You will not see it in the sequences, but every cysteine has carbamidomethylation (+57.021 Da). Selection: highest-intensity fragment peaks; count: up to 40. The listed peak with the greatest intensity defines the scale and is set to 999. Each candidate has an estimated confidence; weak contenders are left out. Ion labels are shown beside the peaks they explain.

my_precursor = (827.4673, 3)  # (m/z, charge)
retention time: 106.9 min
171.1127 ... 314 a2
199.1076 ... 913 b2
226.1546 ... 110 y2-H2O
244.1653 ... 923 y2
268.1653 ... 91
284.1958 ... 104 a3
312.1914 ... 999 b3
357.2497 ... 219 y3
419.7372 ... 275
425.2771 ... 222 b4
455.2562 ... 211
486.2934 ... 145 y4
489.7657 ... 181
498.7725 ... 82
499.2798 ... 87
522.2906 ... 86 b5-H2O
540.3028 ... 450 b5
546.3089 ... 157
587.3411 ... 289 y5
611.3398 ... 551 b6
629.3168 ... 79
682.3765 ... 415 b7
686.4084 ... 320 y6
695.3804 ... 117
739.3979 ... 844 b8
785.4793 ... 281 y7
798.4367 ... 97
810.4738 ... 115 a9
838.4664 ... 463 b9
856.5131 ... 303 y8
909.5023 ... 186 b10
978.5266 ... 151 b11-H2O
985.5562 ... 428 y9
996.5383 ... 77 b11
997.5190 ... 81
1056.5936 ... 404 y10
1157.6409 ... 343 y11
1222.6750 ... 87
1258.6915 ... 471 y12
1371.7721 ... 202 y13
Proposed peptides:
  [Delta:H(2)C(2)]-TALLDAAGVASLLTTAEAVVTEIPK (0.90)
PTMs: an acetaldehyde adduct on the N-terminus | Precursor mass error: +0.6 ppm | Intensity explained: 87% | Bond coverage: 22 of 24 | From protein: 60 kDa heat shock protein, mitochondrial (Hspd1, P63038) | Position in protein: 527-551 | Observed mass: 2479.380 Da

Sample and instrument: The origin of the sample is Mus musculus. Sample details: strain: C57BL/6; material: jejunum enterocytes. Proteins were subjected to digestion with trypsin. Acquired with HCD fragmentation.